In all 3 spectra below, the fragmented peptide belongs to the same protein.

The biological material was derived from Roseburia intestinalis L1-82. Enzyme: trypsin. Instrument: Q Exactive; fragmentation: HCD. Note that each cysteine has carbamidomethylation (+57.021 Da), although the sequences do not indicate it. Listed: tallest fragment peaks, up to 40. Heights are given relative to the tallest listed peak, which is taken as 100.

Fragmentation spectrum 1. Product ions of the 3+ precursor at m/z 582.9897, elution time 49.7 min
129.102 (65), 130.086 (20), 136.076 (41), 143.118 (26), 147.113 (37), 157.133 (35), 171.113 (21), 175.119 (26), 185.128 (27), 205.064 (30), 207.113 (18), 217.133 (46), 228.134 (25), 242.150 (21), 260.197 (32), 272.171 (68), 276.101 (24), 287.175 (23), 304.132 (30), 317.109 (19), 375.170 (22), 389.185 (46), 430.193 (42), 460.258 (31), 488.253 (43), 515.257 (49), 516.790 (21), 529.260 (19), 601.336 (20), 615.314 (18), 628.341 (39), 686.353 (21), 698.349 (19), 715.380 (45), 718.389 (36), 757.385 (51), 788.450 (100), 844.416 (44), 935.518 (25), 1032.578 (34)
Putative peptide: LAGM(ox)VINPFSDNLVLK
Estimated probability: 0.99
Interpreted peaks:
147.113 y1
260.197 y2
788.450 y7
935.518 y8
1032.578 y9
516.790 y9 2+
185.128 b2
242.150 b3
389.185 b4
488.253 b5
601.336 b6
715.380 b7
129.102 y1-H2O
130.086 y1-NH3
698.349 b7-NH3
157.133 a2
460.258 a5
276.101 int. AGM(ox)
304.132 int. GM(ox)V
317.109 int. SDN
375.170 int. AGM(ox)V
430.193 int. SDNL

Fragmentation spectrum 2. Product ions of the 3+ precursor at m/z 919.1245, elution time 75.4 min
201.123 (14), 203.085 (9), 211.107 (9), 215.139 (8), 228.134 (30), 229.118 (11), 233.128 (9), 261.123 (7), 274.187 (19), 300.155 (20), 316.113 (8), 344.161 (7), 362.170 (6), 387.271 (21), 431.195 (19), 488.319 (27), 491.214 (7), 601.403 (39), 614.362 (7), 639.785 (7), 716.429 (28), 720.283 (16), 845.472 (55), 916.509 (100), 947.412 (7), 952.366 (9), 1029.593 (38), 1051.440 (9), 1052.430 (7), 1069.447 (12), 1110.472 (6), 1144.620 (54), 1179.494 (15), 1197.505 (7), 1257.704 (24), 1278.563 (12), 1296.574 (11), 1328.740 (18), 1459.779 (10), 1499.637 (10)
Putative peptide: LNPYTENDYSVMALDIAEDLTLVR
Estimated probability: 0.99
Interpreted peaks:
274.187 y2
387.271 y3
488.319 y4
601.403 y5
716.429 y6
845.472 y7
916.509 y8
1029.593 y9
1144.620 y10
1257.704 y11
1328.740 y12
1459.779 y13
228.134 b2
947.412 b8
1110.472 b9
1197.505 b10
1296.574 b11
211.107 b2-NH3
1179.494 b10-H2O
1278.563 b11-H2O
201.123 int. LD-CO
203.085 int. MA
215.139 int. LT
229.118 int. LD
233.128 int. PY-CO
261.123 int. PY
300.155 int. ALD
316.113 int. AED
344.161 int. PYT-H2O
362.170 int. PYT
431.195 int. MALD
491.214 int. PYTE
720.283 int. PYTEND

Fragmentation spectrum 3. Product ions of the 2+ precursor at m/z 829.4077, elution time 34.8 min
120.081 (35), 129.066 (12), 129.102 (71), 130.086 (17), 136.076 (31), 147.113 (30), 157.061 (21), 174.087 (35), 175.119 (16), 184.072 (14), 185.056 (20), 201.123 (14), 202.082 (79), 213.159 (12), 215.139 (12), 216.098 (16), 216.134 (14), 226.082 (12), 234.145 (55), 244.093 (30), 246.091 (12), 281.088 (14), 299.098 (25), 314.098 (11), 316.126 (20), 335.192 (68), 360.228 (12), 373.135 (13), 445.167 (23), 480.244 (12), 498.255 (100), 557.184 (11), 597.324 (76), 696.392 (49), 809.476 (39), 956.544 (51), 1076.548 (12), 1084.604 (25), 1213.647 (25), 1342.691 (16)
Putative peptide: NSNEEQFLVVYTSK
Estimated probability: 0.99
Interpreted peaks:
147.113 y1
234.145 y2
335.192 y3
498.255 y4
597.324 y5
696.392 y6
809.476 y7
956.544 y8
1084.604 y9
1213.647 y10
1342.691 y11
202.082 b2
316.126 b3
445.167 b4
129.102 y1-H2O
130.086 y1-NH3
216.134 y2-H2O
480.244 y4-H2O
184.072 b2-H2O
185.056 b2-NH3
299.098 b3-NH3
557.184 b5-NH3
174.087 a2
213.159 int. LV
216.098 int. NE-CO
226.082 int. NE-H2O
244.093 int. NE
360.228 int. FLV
373.135 int. NEE
120.081 imm(F)
136.076 imm(Y)

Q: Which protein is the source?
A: SseB protein N-terminal domain-containing protein (RIL182_03426, C7G8I3).

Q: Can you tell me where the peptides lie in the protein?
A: NSNEEQFLVVYTSK (61-74), LAGMVINPFSDNLVLK (105-120), LNPYTENDYSVMALDIAEDLTLVR (200-223).

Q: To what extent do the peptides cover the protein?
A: Residue count: 54 covered of 304 total (18%).